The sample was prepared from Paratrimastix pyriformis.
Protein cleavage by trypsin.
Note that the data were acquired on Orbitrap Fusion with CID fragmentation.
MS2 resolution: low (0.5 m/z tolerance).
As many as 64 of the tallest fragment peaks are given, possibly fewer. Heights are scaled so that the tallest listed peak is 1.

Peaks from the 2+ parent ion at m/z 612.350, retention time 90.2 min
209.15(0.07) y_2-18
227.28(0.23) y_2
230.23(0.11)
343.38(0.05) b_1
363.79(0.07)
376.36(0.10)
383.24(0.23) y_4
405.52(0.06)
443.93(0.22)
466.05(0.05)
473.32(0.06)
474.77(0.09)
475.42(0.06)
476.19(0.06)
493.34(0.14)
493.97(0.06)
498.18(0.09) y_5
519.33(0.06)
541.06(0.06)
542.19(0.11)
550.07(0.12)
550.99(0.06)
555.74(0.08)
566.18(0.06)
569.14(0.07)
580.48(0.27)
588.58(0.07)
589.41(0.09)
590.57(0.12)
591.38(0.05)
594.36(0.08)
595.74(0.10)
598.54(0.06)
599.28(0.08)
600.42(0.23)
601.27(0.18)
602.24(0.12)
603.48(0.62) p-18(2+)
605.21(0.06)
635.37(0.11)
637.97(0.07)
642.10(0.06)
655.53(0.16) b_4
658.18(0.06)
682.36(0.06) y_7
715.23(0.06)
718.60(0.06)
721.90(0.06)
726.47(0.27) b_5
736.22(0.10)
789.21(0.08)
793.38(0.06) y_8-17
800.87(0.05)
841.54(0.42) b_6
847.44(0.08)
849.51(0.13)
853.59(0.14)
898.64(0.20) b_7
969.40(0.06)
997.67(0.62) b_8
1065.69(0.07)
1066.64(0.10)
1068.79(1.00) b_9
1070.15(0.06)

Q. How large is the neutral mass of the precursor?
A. Multiplying (m/z − 1.00728) by 2 gives a neutral mass of 1222.685 Da.

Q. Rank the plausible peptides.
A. (tmt)-LAQIADGVAH
Confidence: 0.99

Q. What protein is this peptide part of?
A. Uncharacterized protein (PAPYR_4690, A0ABQ8UJJ0), residues 477 to 486.